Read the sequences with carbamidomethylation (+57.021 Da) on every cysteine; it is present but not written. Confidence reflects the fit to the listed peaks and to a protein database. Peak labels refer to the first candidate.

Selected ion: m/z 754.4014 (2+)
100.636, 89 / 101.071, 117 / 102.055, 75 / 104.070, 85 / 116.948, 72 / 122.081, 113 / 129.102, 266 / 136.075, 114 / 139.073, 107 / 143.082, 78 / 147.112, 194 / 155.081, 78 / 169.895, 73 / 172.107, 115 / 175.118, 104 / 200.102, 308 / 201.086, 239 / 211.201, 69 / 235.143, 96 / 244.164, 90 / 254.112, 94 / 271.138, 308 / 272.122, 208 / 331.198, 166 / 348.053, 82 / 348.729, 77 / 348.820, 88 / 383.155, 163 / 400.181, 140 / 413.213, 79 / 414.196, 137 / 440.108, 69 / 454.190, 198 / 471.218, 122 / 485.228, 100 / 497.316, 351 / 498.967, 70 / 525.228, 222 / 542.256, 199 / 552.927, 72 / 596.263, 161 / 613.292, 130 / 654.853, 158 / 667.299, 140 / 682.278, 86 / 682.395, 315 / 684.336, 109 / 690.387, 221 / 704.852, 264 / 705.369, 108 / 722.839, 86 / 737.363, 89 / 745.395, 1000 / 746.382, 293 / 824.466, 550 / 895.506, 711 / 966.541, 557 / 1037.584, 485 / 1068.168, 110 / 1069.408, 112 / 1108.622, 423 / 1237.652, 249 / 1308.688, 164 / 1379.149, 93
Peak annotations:
147.112,y1 +K
244.164,y2 +P
497.316,y4 +PR
682.395,y6 +GQ
824.466,y8 +AA
895.506,y9 +A
966.541,y10 +A
1037.584,y11 +A
1108.622,y12 +A
1237.652,y13 +E
1308.688,y14 +A
654.853,y14++
200.102,b2 +QA
271.138,b3 +A
400.181,b4 +E
471.218,b5 +A
542.256,b6 +A
613.292,b7 +A
684.336,b8 +A
129.102,y1-H2O
254.112,b3-NH3
383.155,b4-NH3
454.190,b5-NH3
525.228,b6-NH3
596.263,b7-NH3
667.299,b8-NH3
737.363,b9-H2O
101.071,a1
172.107,a2
745.395,precursor-H2O++
143.082,internal AA
201.086,internal AE
272.122,internal AAE
102.055,immonium E
Suggested sequence: QAAEAAAAAAGQPRPK
ID confidence: near certain
Runners-up: nothing close
Modifications: none
Chemical formula: C63H106N22O21
Intensity explained: 72%

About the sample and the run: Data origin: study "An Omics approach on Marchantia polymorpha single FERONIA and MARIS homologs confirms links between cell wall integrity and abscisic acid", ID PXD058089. Organism(s): Marchantia polymorpha. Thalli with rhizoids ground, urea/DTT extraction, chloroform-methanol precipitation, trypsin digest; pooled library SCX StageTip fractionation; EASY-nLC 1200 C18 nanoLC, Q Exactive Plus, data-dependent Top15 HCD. Recorded for this sample: run type: fraction series; material: thallus with rhizoids; pooled conditions: Tak-1, Tak-2, Mpfer-1, Mpmri-1; extract: strong cation exchange fractionation; fraction: SCX fraction 6. The protease here was trypsin. Recorded with HCD fragmentation (instrument: Q Exactive Plus).